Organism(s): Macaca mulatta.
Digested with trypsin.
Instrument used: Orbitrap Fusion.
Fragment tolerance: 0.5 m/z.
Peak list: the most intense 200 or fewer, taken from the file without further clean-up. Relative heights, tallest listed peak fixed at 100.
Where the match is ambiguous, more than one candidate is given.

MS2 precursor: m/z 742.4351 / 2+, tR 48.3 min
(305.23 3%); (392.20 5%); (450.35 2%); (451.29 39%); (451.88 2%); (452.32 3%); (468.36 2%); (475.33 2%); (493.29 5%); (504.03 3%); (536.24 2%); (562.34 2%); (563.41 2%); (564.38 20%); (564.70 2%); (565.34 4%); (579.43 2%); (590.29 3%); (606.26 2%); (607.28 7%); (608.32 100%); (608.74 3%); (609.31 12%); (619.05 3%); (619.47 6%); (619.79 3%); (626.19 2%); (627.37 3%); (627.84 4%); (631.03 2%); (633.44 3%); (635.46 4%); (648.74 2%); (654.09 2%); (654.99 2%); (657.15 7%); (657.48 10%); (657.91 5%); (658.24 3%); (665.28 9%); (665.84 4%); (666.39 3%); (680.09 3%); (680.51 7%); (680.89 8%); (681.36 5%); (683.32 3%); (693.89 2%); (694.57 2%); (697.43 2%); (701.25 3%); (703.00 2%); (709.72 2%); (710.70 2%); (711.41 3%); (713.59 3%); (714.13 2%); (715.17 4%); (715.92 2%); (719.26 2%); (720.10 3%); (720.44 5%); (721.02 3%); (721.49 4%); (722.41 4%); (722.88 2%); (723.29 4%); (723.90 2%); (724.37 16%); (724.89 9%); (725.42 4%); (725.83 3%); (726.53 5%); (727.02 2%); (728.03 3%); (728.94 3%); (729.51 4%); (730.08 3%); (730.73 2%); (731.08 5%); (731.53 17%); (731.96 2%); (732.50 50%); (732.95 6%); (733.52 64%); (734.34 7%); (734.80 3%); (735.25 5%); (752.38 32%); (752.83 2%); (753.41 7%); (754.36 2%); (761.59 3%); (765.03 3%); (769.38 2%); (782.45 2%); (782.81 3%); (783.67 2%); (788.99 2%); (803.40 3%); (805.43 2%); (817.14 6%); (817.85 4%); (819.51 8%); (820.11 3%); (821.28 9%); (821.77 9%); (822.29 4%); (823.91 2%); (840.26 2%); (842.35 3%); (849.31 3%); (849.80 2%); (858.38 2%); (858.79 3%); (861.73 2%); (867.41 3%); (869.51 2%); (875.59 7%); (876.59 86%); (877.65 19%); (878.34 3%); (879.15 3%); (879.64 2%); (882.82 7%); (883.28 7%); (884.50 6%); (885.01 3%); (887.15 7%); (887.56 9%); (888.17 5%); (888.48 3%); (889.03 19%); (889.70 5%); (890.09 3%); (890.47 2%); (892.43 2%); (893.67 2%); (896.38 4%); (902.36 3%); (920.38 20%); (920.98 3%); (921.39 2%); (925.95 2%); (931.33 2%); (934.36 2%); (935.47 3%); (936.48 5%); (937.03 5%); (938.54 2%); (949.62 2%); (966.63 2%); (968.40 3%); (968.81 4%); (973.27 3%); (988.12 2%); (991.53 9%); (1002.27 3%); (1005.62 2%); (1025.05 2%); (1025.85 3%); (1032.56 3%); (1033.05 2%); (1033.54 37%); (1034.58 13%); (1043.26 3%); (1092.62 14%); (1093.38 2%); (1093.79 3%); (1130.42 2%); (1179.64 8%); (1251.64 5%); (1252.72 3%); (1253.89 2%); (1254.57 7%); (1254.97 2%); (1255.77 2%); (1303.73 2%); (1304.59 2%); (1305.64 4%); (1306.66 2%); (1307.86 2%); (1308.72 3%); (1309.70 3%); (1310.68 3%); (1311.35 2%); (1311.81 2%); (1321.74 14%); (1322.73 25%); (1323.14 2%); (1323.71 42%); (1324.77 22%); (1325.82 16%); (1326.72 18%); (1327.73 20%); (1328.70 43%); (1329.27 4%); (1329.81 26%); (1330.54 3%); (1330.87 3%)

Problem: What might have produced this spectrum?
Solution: (+304.21)-STDGSPALK(+304.21)
Assignment confidence: 99%
Close rivals: nothing close

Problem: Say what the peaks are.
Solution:
392.20 → b1
451.29 → y1
475.33 → b2-H2O
493.29 → b2
564.38 → y2
590.29 → b3-H2O
608.32 → b3
635.46 → y3
665.28 → b4
724.37 → a5
732.50 → y4
733.52 → precursor-H2O^2
752.38 → b5
819.51 → y5
876.59 → y6
877.65 → y6 M+1
920.38 → b7
991.53 → y7
1033.54 → b8
1034.58 → b8 M+1
1092.62 → y8

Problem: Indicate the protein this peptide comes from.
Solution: Glutathione synthetase (GSS, F7EMC7), residues 133 to 141; it is shared, with other genes numbering 1.

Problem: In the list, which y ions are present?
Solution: y1, y2, y3, y4, y5, y6, y7 and y8.